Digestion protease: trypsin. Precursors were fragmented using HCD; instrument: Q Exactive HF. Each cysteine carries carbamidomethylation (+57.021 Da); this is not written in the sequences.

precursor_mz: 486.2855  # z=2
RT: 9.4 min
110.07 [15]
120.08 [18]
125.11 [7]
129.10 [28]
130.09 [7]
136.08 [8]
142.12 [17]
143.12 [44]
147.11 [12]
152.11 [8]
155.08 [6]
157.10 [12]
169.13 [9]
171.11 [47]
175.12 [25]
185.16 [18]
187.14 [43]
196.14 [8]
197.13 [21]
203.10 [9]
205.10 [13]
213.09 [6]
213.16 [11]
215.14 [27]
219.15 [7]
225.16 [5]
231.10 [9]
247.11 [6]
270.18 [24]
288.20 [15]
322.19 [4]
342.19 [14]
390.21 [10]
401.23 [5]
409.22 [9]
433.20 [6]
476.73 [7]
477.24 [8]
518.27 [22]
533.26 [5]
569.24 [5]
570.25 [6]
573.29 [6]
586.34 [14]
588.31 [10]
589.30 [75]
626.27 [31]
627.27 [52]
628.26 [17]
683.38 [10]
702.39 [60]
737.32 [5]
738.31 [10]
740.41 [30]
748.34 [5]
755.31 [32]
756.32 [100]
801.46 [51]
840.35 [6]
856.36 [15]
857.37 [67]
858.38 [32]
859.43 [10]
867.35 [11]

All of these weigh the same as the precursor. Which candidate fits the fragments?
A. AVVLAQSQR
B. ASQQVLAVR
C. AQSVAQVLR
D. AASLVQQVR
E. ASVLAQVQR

A, that is, AVVLAQSQR.

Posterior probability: 0.99
Interpreted peaks: 143.12 is a2, 171.11 is b2, 175.12 is y1, 270.18 is b3, 390.21 is y3, 401.23 is y7^2, 518.27 is y4, 589.30 is y5, 702.39 is y6, 801.46 is y7
Looks chimeric with: LTEGCSFR, charge 2, m/z 485.23; its peaks: 215.14 is b2, 322.19 is y2, 409.22 is y3, 626.27 is y5, 755.31 is y6, 856.36 is y7